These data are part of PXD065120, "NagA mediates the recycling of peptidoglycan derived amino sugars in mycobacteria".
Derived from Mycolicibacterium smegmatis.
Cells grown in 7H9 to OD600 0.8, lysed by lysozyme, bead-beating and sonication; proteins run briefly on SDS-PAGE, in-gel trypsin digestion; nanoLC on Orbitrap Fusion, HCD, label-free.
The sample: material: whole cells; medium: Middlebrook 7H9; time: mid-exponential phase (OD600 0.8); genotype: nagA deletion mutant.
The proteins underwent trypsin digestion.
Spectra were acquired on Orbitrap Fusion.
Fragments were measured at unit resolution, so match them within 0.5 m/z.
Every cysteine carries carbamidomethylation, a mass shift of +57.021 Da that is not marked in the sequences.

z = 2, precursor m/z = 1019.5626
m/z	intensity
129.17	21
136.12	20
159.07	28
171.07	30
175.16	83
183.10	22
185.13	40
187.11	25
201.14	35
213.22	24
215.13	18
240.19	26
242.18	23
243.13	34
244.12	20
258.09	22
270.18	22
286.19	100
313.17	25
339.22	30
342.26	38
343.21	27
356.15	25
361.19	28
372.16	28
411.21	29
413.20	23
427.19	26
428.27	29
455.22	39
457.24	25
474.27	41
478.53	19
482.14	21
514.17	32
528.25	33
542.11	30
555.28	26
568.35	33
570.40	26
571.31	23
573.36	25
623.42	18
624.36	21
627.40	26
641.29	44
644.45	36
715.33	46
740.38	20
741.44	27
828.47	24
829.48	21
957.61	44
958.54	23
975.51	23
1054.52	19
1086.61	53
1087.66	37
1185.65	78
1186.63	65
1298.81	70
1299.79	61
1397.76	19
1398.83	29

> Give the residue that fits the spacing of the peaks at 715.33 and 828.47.
The match is leucine or isoleucine (L/I): gap 113.14, residue mass 113.08.

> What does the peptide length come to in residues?
The peptide has 21 residues.

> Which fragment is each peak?
mz,ion
175.16,y1
361.19,y3
474.27,y4
573.36,y5
644.45,y6
715.33,y7
828.47,y8
957.61,y9
1086.61,y10
1185.65,y11
1298.81,y12
1397.76,y13
187.11,b2
286.19,b3
570.40,b7
641.29,b8
740.38,b9
457.24,y4-NH3
555.28,y5-H2O
627.40,y6-NH3
623.42,b8-H2O
624.36,b8-NH3
159.07,a2
258.09,a3
428.27,a5
958.54,y9 isotope
1087.66,y10 isotope
1186.63,y11 isotope
1299.79,y12 isotope

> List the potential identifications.
ADVIGGGAVIVEELAAVLADR
Estimated confidence: 99%

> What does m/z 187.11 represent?
Ion: b2. m/z: 187.11. Corresponds to the first 2 residues (AD), charge 1+.

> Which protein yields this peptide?
Exopolyphosphatase 2 (MSMEG_5413, A0R3B6), residues 274 to 294.